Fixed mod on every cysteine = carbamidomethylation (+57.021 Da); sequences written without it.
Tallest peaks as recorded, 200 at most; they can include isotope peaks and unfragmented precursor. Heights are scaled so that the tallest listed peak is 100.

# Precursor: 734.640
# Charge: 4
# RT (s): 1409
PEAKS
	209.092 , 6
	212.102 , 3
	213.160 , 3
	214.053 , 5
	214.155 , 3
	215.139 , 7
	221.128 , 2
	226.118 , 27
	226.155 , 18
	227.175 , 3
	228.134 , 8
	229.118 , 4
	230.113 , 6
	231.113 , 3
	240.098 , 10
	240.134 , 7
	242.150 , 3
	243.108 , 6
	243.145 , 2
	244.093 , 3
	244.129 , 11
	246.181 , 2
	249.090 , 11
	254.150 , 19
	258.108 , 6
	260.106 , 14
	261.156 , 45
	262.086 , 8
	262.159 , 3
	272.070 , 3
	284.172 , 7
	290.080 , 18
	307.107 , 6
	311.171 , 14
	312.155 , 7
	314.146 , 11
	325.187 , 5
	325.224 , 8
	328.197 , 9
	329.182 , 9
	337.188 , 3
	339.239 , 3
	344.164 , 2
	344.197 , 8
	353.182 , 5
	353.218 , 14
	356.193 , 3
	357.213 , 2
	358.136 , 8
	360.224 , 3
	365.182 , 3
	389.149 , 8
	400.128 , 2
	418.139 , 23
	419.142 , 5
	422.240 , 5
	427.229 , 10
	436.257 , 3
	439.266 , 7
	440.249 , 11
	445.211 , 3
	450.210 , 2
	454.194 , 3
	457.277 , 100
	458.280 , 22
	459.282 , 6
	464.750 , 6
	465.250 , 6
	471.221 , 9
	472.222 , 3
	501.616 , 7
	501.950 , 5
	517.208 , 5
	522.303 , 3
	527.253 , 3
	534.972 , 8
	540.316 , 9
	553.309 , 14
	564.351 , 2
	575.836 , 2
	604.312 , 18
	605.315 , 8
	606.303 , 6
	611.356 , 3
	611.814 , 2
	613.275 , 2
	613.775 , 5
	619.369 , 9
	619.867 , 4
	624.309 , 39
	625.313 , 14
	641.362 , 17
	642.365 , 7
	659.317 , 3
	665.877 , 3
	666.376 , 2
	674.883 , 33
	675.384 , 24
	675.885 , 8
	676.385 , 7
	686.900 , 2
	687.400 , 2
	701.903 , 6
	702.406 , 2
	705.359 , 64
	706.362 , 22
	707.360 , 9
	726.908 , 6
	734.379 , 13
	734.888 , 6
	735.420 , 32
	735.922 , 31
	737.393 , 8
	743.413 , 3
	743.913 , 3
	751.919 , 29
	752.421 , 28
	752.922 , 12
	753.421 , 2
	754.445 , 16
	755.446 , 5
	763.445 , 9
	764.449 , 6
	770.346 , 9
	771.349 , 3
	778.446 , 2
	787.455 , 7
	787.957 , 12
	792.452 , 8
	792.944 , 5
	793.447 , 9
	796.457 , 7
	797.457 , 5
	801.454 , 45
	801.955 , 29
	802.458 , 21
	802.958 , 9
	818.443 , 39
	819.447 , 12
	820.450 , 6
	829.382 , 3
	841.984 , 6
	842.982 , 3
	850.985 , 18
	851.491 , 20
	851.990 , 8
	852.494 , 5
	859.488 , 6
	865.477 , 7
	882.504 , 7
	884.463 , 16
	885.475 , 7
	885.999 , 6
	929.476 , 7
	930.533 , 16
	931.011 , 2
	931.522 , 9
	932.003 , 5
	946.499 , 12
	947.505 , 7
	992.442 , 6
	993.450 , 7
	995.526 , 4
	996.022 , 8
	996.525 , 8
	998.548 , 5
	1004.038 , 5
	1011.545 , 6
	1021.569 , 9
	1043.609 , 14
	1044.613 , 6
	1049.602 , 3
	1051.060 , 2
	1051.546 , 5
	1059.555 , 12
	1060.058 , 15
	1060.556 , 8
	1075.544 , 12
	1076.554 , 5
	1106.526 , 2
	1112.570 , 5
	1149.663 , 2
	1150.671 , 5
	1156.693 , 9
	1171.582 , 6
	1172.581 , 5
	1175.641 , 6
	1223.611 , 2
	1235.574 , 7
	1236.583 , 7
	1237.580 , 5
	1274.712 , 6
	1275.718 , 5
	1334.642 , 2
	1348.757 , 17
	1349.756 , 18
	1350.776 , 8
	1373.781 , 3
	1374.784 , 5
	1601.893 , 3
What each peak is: y2 (261.156); y3 (360.224); y4 (457.277); y5 (604.312); y6 (705.359); y6(2+) (353.182); y7 (818.443); y8 (946.499); y9 (1075.544); y10 (1235.574); y11 (1334.642); b3 (328.197); b5 (553.309); b7 (763.445); b12 (1348.757); b12(2+) (674.883); b14(2+) (751.919); b14(3+) (501.616); b15 (1601.893); b15(2+) (801.454); b16(2+) (850.985); b17(2+) (931.011); b18(2+) (995.526); b19(2+) (1059.555); y2-H2O (243.145); y2-NH3 (244.129); y4-H2O (439.266); y4-NH3 (440.249); y5-CH4SO (540.316); y6-CH4SO (641.362); y7-CH4SO (754.445); y8-CH4SO (882.504); y8-NH3 (929.476); y8-H2O(2+) (464.750); y9-CH4SO (1011.545); y10-CH4SO (1171.582); y11-NH3(2+) (659.317); b3-NH3 (311.171); b12-H2O(2+) (665.877); b14-NH3(2+) (743.413); b15-H2O(2+) (792.452); b16-H2O(2+) (841.984); internal-TQ-H2O (212.102); internal-QI-CO (214.155); internal-IT (215.139); internal-PQ (226.118); internal-KP (226.155); internal-VE (229.118); internal-TQ (230.113); internal-EQ-H2O (240.098); internal-QI (242.150); internal-TM[Oxidation] (249.090); internal-PGV (254.150); internal-EQ (258.108); internal-VC (260.106); internal-CE-CO (262.086); internal-CE-H2O (272.070); internal-CE (290.080); internal-PIK (339.239); internal-M[Oxidation]PV (344.164); internal-PGVV (353.218); internal-KVE (357.213); internal-VCE (389.149); internal-CEQ-H2O (400.128); internal-CEQ (418.139); internal-PQPI (436.257); internal-TM[Oxidation]PV (445.211); internal-VCEQ (517.208); internal-PQPIK (564.351); y2 iso1 (262.159); internal-CEQ iso1 (419.142); y4 iso1 (458.280); y4 iso2 (459.282); y8-H2O(2+) iso1 (465.250); b14(3+) iso1 (501.950); y5 iso1 (605.315); y6-CH4SO iso1 (642.365); b12-H2O(2+) iso1 (666.376); b12(2+) iso1 (675.384); b12(2+) iso2 (675.885); b12(2+) iso3 (676.385); y6 iso1 (706.362); y6 iso2 (707.360); b14-NH3(2+) iso1 (743.913); b14(2+) iso1 (752.421); b14(2+) iso2 (752.922); b14(2+) iso3 (753.421); y7-CH4SO iso1 (755.446); b7 iso1 (764.449); b15(2+) iso1 (801.955); b15(2+) iso2 (802.458); b15(2+) iso3 (802.958); y7 iso1 (819.447); y7 iso2 (820.450); b16(2+) iso1 (851.491); b16(2+) iso2 (851.990); b16(2+) iso3 (852.494); y8 iso1 (947.505); b18(2+) iso1 (996.022); b18(2+) iso2 (996.525); b19(2+) iso1 (1060.058); b19(2+) iso2 (1060.556); y9 iso1 (1076.554); y10-CH4SO iso1 (1172.581); y10 iso1 (1236.583); y10 iso2 (1237.580); b12 iso1 (1349.756)
Interpretation: AQKPQPIKVETQPGVVCEQITM[Oxidation]PVNK
Est. probability: 99%
Not ruled out: n/a
Backbone bonds with an ion: 15 of 25; Protein: Histidinol dehydrogenase (hisD, B6EJ88); Residues: 98-123; Species: Aliivibrio salmonicida

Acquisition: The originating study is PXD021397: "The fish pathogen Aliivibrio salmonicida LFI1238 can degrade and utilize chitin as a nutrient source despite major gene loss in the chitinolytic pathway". This one is from Aliivibrio salmonicida LFI1238. Sample conditions: strain: LFI1238; medium: minimal medium with 1% beta-chitin as sole carbon source; time: mid-exponential phase. Proteolytic enzyme: trypsin. Instrument and fragmentation method: Q Exactive, HCD.